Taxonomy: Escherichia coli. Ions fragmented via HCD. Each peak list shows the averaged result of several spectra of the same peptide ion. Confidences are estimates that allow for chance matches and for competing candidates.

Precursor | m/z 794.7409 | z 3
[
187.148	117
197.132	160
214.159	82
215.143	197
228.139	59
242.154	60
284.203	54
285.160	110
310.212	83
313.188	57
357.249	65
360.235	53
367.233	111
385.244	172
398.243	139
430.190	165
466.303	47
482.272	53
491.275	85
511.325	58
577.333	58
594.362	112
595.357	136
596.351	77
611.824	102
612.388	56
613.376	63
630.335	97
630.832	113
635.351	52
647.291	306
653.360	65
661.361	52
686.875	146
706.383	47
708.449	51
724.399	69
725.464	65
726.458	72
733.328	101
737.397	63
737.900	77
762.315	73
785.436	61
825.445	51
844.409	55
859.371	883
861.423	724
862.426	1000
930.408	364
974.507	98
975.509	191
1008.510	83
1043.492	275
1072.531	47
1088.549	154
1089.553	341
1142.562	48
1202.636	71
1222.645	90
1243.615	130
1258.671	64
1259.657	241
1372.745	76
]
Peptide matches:
1) QIASGPVATGGSITVLAPDSC(cam)QPR | 99%
PTMs: carbamidomethylation on C21 | Explained intensity: 32%
Marked peaks:
[
187.148	117 none
197.132	160 none
214.159	82 none
215.143	197 none
228.139	59 none
242.154	60 none
284.203	54 none
285.160	110 none
310.212	83 none
313.188	57 b3
357.249	65 none
360.235	53 none
367.233	111 none
385.244	172 int. TVLA
398.243	139 none
430.190	165 y7(2+)
466.303	47 none
482.272	53 none
491.275	85 none
511.325	58 none
577.333	58 none
594.362	112 none
595.357	136 none
596.351	77 none
611.824	102 none
612.388	56 none
613.376	63 none
630.335	97 none
630.832	113 none
635.351	52 b7-H2O
647.291	306 y5
653.360	65 b7
661.361	52 none
686.875	146 none
706.383	47 b8-H2O
708.449	51 none
724.399	69 b8
725.464	65 none
726.458	72 none
733.328	101 none
737.397	63 none
737.900	77 none
762.315	73 y6
785.436	61 none
825.445	51 b9
844.409	55 none
859.371	883 y7
861.423	724 none
862.426	1000 none
930.408	364 y8
974.507	98 none
975.509	191 none
1008.510	83 b12-H2O
1043.492	275 y9
1072.531	47 none
1088.549	154 none
1089.553	341 none
1142.562	48 y10
1202.636	71 none
1222.645	90 b14-H2O
1243.615	130 y11
1258.671	64 none
1259.657	241 none
1372.745	76 none
]